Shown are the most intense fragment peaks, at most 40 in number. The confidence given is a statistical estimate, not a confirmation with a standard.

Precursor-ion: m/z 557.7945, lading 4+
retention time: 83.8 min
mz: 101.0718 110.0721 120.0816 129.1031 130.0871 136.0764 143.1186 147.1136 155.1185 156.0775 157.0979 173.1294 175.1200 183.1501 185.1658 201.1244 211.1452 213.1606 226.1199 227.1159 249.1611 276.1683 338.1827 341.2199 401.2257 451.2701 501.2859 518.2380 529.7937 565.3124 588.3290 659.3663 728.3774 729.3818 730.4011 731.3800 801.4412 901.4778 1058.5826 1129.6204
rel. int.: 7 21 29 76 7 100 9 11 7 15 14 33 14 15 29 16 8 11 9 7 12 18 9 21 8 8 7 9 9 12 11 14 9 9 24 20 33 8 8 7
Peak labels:
ion	m/z
imm(Q)	101.0718
imm(H)	110.0721
a2	129.1031
imm(Y)	136.0764
b2	157.0979
internal SI-CO	173.1294
y1	175.1200
internal SI	201.1244
y7++	401.2257
y3	451.2701
y9++	501.2859
y10++	529.7937
y11++	565.3124
y4	588.3290
y5	659.3663
y6	730.4011
y7	801.4412
y10	1058.5826
y11	1129.6204
Possible sequences:
1. GVDNKDQAASIAGSIAAAHYIR (0.90)
Formula: C95H154N30O32; Cleavages seen: 10 of 21; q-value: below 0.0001; Measured neutral mass: 2227.149 Da

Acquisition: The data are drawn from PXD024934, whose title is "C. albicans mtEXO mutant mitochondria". Sample source (organism): Candida albicans. Sample details: material: isolated mitochondria; extract: FASP trypsin digest. Proteolysis: trypsin. The instrument was LTQ Orbitrap Elite, and the fragmentation method was HCD.